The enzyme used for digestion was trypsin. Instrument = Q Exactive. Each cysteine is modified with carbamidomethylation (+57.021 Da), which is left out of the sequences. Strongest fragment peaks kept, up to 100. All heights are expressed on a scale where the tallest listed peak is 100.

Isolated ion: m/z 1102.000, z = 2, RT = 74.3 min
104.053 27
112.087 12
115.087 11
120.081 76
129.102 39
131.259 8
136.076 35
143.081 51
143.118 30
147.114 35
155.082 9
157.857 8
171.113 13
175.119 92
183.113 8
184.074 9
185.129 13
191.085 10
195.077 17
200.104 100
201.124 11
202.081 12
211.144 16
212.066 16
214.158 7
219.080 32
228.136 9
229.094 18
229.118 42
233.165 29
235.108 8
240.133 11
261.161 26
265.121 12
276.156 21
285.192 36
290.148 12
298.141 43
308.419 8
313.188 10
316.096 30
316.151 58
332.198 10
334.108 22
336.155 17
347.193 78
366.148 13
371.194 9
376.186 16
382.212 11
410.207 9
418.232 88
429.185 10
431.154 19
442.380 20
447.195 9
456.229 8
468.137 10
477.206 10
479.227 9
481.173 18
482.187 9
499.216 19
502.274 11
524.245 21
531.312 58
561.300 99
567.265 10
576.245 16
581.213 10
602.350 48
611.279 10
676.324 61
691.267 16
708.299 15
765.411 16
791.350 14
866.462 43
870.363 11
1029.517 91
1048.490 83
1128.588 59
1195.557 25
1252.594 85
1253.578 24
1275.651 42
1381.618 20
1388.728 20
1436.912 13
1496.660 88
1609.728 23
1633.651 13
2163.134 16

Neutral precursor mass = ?
Evaluating 2 × (m/z − 1.00728) gives 2201.985 Da.

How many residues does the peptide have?
Residues: 20.

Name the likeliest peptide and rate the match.
LDSMFIDEGFGSLDDASLDR
Estimated probability: 99%

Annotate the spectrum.
y5: 561.30
y1: 175.12
y14: 1496.66
y12: 1252.59
y10: 1048.49
immonium F: 120.08
y6: 676.32
b3: 316.15
b3-H2O: 298.14
b2: 229.12
internal DSM-H2O: 316.10
immonium M: 104.05
y11: 1195.56
y15: 1609.73
internal DSM: 334.11
y13: 1381.62
internal DSMF: 481.17
internal FID: 376.19
b5-H2O: 576.25
y7: 791.35
internal SMF: 366.15
immonium R-NH3: 112.09
y2: 290.15
a2: 201.12
b4-H2O: 429.19
b4: 447.20
Likely co-fragmented peptide: AAGLNNSDALFVYTYALAAEK, charge 2, m/z 1101.56; its peaks: b2 143.08, y1 147.11, b3 200.10, y2 276.16, b4 313.19, y3 347.19, y4 418.23, y5 531.31, y6 602.35, y7 765.41, y8 866.46, y10 1128.59